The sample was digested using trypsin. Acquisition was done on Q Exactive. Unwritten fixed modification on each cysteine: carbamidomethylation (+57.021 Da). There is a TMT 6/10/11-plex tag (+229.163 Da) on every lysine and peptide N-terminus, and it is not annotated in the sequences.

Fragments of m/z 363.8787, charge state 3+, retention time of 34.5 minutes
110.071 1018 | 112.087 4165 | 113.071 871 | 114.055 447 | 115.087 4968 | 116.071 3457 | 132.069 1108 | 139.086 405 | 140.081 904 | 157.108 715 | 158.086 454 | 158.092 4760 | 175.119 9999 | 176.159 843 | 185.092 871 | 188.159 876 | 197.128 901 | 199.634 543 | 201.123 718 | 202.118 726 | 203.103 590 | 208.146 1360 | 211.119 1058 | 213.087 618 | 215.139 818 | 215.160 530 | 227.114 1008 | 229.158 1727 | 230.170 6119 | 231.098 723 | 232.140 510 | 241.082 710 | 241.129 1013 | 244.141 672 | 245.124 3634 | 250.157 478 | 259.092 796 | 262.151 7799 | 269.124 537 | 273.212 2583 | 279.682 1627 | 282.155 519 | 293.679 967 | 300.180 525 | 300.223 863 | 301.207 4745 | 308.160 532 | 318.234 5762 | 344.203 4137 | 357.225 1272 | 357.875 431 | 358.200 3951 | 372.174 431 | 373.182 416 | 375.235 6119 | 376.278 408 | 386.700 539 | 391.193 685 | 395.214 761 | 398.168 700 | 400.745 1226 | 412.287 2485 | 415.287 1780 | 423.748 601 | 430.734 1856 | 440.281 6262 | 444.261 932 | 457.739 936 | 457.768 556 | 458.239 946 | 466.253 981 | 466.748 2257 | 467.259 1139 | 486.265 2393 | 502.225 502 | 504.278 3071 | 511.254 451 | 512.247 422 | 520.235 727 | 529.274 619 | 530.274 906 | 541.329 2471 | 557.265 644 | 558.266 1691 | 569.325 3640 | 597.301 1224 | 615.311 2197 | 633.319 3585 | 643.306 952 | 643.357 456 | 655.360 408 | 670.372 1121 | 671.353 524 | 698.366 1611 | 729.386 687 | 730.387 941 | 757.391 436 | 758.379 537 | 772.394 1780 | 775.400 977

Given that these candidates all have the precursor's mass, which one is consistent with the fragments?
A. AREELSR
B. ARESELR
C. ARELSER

A
Series b and y, matched ions: 10 for A, 7 for B and 8 for C.

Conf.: high
Peak labels:
112.087,R-NH3 immonium
157.108,y1-H2O
158.092,y1-NH3
175.119,y1
201.123,int. LS
229.158,b2²⁺
230.170,tag ion
231.098,int. EE-CO
241.082,int. EE-H2O
244.141,y2-H2O
245.124,y2-NH3
259.092,int. EE
262.151,y2
273.212,a1
293.679,b3²⁺
301.207,b1
308.160,y5-H2O²⁺
357.225,y3-H2O
357.875,p-H2O³⁺
358.200,b4²⁺
372.174,int. EEL
375.235,y3
386.700,y6-NH3²⁺
395.214,y6²⁺
440.281,b2-NH3
486.265,y4-H2O
504.278,y4
569.325,b3-NH3
615.311,y5-H2O
633.319,y5
698.366,b4-NH3
772.394,y6-NH3